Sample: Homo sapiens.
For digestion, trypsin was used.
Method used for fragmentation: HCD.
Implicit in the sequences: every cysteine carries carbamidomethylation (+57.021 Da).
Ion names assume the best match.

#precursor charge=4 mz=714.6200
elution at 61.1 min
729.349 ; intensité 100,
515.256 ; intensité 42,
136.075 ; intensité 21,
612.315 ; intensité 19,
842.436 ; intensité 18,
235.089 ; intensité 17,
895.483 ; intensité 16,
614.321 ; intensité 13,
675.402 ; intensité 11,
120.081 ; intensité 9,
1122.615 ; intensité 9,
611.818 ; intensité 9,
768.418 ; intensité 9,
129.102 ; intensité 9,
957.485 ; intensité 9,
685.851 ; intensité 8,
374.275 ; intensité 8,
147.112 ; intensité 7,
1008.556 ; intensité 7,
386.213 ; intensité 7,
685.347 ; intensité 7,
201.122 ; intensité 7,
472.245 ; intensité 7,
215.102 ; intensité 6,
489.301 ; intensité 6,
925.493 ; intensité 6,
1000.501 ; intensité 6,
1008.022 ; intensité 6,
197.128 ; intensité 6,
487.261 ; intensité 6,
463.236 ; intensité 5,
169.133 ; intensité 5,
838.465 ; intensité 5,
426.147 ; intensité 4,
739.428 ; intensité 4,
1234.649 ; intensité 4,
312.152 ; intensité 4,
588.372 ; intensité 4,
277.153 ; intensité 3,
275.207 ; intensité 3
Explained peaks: 129.10: y1-H2O, 136.08: imm. Y, 147.11: y1, 215.10: internal-VD, 275.21: y2, 374.28: y3, 386.21: b4, 463.24: b9-H2O^2, 472.25: b9^2, 487.26: a5, 489.30: y4, 515.26: b5, 588.37: y5, 614.32: b6, 675.40: y6, 729.35: b7, 838.47: y7, 842.44: b8, 895.48: y8, 1000.50: b10, 1122.62: y10
ID: RTGAEVDITGMTM(+15.99)LLQNLGYSVDVKK
Confidence: 0.60
Other contenders: RTGAEVDITGM(+15.99)TMLLQNLGYSVDVKK (confidence 0.40)
Same sequence; the site is what is uncertain.
Measured neutral mass: 2854.451 Da